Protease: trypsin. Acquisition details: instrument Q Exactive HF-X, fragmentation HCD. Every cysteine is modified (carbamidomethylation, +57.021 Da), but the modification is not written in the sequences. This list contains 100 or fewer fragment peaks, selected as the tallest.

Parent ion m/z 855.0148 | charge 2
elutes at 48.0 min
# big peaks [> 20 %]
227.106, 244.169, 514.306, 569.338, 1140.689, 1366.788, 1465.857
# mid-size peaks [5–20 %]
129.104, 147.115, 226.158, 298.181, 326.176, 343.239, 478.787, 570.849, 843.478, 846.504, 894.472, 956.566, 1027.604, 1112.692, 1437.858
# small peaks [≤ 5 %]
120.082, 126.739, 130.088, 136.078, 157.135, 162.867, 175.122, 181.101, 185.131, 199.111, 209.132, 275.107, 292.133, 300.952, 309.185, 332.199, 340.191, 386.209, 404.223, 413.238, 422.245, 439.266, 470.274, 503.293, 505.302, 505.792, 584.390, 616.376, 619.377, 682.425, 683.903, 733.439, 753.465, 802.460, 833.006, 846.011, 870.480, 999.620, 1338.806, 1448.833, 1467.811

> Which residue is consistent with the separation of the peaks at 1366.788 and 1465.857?
The residue mass of valine (V) is 99.068, which matches the gap of 99.069.

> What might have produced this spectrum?
RVLNSTTALALPEVPK, 99%

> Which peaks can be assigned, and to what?
m/z 129.104: y1-H2O
m/z 130.088: y1-NH3
m/z 147.115: y1
m/z 157.135: int. AL-CO
m/z 185.131: int. AL
m/z 199.111: int. PE-CO
m/z 226.158: y2-H2O
m/z 227.106: int. PE
m/z 244.169: y2
m/z 326.176: int. PEV
m/z 340.191: int. LPE
m/z 343.239: y3
m/z 413.238: b8-H2O^2
m/z 422.245: b8^2
m/z 470.274: b9-NH3^2
m/z 478.787: b9^2
m/z 505.302: b10-H2O^2
m/z 505.792: b10-NH3^2
m/z 514.306: b10^2
m/z 569.338: y5
m/z 570.849: b11^2
m/z 619.377: b12^2
m/z 682.425: y6
m/z 683.903: b13^2
m/z 733.439: b14^2
m/z 753.465: y7
m/z 843.478: b8
m/z 846.011: p-H2O^2
m/z 846.504: p-NH3^2
m/z 956.566: b9
m/z 1027.604: b10
m/z 1112.692: a11
m/z 1140.689: b11
m/z 1366.788: b13
m/z 1437.858: a14
m/z 1448.833: b14-NH3
m/z 1465.857: b14
Probably co-isolated: YQEEQEVWLVEQK [z=2] - b2 292.133, y3 404.223, y4 503.293, y5 616.376, y6 802.460